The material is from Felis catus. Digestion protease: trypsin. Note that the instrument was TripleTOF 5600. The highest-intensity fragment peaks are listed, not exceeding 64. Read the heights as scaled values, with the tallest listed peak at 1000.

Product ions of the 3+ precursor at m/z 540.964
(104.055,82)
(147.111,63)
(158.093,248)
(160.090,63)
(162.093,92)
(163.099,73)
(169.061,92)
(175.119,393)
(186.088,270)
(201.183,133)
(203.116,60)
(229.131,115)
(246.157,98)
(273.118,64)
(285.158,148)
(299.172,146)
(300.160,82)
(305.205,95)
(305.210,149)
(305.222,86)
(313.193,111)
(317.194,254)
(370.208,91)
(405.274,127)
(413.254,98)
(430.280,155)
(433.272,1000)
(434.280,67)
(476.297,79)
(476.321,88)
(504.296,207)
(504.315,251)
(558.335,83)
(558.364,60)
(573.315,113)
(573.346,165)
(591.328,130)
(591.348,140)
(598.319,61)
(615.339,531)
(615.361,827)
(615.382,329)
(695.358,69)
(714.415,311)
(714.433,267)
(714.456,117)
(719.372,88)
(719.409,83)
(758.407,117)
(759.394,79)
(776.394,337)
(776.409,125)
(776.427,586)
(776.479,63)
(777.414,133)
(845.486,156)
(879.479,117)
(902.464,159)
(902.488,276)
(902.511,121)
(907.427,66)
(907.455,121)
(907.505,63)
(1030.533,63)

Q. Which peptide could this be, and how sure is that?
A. [iTRAQ8plex]-QASQGMVGQLAAR
Confidence: 0.99

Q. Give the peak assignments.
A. 433.272 is b1 | 615.361 is y6 | 776.427 is b5 | 175.119 is y1 | 902.488 is y9 | 186.088 is int QG | 714.433 is y7 | 317.194 is y3 | 504.315 is b2 | 158.093 is y1-NH3 | 430.280 is y4 | 285.158 is int VGQ | 299.172 is int GQL | 591.348 is b3 | 405.274 is a1 | 907.455 is b6 | 758.407 is b5-H2O | 229.131 is y2-NH3 | 246.157 is y2 | 413.254 is y4-NH3 | 370.208 is int GQLA | 476.321 is a2 | 719.409 is b4 | 558.335 is y5 | 104.055 is immonium M | 759.394 is b5-NH3 | 273.118 is int SQG | 1030.533 is y10 | 598.319 is y6-NH3

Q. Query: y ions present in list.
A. y1, y2, y3, y4, y5, y6, y7, y9 and y10.

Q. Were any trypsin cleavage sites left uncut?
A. No.

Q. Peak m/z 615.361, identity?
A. m/z 615.361, ion y6, the last 6 residues (GQLAAR), charge 1+.